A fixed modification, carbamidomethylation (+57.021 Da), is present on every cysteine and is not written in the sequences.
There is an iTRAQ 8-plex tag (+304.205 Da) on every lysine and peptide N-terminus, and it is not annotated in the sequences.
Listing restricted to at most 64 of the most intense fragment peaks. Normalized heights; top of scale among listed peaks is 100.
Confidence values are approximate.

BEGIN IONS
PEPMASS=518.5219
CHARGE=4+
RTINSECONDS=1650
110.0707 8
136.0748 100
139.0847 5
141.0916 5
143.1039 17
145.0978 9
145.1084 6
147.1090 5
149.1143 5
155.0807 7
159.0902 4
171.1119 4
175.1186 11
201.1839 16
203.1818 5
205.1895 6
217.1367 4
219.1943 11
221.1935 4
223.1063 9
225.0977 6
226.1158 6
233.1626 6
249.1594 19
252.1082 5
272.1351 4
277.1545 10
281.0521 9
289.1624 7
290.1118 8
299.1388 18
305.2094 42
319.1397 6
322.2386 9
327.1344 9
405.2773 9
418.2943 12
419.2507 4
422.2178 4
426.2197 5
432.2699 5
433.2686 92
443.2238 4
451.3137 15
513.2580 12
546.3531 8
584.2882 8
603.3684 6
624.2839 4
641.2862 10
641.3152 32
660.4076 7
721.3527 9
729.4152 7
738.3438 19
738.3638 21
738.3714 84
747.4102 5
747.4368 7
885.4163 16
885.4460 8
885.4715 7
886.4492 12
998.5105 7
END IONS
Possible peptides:
1. QLGGSYYIFPGASHNR, 99%
Calculated monoisotopic mass: 2070.0590 Da
Precursor mass error: -0.2 ppm
Share of listed intensity explained: 53%
Bonds covered: 14 of 15
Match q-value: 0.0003
Protein: Deoxynucleoside triphosphate triphosphohydrolase SAMHD1 (SAMHD1, A0ABI8AJ15)
Position in protein: 149-164
Species: Felis catus
Labelled peaks: {"110.0707": "imm. H", "136.0748": "imm. Y", "155.0807": "int. PG", "171.1119": "int. LG", "175.1186": "y1+", "225.0977": "int. SH", "249.1594": "int. YI-CO", "252.1082": "int. HN", "272.1351": "y2-NH3+", "277.1545": "int. YI", "289.1624": "y2+", "299.1388": "int. YY-CO", "327.1344": "int. YY", "405.2773": "a1+", "426.2197": "y3+", "433.2686": "b1+", "443.2238": "y8++", "513.2580": "y4+", "546.3531": "b2+", "584.2882": "y5+", "603.3684": "b3+", "624.2839": "y6-NH3+", "641.3152": "y6+", "660.4076": "b4+", "729.4152": "b5-H2O+", "738.3638": "y7+", "747.4368": "b5+", "885.4460": "y8+", "998.5105": "y9+"}

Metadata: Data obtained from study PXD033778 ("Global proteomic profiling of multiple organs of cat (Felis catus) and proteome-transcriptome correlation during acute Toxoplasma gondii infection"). The sample was prepared from Felis catus. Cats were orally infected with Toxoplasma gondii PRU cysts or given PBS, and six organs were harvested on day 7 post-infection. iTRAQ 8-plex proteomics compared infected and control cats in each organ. Conditions of this sample: time: 7 days post-infection. Digestion enzyme: trypsin. Mass spectrometer used: TripleTOF 5600.